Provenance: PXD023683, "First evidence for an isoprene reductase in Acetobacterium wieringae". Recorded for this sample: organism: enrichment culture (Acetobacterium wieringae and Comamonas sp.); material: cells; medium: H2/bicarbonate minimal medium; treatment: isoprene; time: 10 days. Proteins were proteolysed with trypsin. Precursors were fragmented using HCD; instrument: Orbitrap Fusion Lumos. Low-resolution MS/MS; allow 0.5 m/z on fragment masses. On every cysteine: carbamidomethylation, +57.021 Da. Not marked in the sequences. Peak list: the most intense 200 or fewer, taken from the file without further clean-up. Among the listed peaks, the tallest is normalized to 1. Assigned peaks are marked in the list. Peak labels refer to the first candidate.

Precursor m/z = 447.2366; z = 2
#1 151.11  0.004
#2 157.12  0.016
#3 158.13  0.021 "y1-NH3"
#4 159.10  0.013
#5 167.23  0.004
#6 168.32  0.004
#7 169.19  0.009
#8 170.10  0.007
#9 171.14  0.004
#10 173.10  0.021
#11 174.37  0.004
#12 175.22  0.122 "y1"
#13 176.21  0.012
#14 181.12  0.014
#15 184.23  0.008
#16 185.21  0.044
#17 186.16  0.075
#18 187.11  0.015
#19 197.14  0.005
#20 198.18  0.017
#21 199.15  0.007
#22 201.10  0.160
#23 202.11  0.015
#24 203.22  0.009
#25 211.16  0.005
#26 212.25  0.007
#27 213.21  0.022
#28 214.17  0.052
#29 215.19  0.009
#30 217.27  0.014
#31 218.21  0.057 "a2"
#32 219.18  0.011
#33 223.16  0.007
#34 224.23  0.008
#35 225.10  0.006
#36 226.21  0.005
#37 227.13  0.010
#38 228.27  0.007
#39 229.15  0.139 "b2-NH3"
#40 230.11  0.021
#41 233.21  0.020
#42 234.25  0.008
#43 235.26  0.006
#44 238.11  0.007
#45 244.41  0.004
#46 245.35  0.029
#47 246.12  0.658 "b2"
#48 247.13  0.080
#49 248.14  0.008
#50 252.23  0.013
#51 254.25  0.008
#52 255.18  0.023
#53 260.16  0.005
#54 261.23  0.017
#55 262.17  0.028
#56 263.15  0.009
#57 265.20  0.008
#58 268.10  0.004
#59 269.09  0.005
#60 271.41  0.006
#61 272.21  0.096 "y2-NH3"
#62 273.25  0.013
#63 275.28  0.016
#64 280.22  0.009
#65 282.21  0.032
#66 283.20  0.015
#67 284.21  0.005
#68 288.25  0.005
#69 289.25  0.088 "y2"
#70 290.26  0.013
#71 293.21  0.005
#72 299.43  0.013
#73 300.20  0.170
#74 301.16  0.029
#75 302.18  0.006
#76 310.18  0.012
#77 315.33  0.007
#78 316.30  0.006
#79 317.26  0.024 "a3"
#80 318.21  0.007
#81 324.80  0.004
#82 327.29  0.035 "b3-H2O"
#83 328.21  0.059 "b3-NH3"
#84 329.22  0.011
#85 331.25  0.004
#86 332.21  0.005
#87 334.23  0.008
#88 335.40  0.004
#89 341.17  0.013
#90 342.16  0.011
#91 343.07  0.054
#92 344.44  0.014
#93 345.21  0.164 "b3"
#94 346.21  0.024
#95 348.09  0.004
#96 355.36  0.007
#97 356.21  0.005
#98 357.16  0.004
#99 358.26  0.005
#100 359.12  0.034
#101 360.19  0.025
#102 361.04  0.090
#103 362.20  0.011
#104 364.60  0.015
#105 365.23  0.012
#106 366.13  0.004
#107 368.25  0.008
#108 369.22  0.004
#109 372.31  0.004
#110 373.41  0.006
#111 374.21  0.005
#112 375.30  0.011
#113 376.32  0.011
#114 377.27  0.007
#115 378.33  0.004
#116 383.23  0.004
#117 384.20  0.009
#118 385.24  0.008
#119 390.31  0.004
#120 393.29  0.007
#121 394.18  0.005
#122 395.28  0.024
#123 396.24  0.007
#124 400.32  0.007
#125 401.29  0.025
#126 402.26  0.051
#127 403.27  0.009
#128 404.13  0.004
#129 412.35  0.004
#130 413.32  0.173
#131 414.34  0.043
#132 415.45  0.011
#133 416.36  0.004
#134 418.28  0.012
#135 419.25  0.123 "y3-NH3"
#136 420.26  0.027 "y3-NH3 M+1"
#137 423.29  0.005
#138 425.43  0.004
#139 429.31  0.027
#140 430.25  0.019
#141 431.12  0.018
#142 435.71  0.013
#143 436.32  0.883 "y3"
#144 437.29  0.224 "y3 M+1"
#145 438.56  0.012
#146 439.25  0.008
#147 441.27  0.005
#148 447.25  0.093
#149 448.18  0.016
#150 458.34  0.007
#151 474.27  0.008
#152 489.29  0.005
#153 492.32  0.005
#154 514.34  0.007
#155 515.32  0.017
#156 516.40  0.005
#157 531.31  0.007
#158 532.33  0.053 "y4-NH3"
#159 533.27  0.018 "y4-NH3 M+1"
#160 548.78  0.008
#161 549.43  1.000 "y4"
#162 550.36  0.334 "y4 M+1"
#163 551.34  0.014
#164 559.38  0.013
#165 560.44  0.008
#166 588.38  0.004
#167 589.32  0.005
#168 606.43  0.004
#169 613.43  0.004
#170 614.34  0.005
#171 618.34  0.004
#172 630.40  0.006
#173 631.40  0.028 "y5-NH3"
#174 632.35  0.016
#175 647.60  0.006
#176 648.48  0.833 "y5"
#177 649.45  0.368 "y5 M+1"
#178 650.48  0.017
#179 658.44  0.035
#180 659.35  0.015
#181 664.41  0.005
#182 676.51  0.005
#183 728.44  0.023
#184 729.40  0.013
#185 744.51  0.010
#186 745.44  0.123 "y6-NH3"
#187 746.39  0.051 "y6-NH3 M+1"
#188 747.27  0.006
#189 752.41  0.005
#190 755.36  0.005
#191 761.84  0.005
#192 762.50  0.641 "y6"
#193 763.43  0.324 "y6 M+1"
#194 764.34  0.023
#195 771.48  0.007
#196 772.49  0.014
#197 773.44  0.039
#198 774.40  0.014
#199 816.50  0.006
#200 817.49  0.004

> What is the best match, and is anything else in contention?
1. MNVIFNR [99%]

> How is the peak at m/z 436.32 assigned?
The m/z 436.32 peak is y3, meaning the last 3 residues (FNR), charge 1+.

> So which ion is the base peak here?
What appears at m/z 549.43 is y4, namely the last 4 residues (IFNR), charge 1+.

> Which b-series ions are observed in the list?
b2 and b3.

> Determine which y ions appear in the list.
y1, y2, y3, y4, y5 and y6.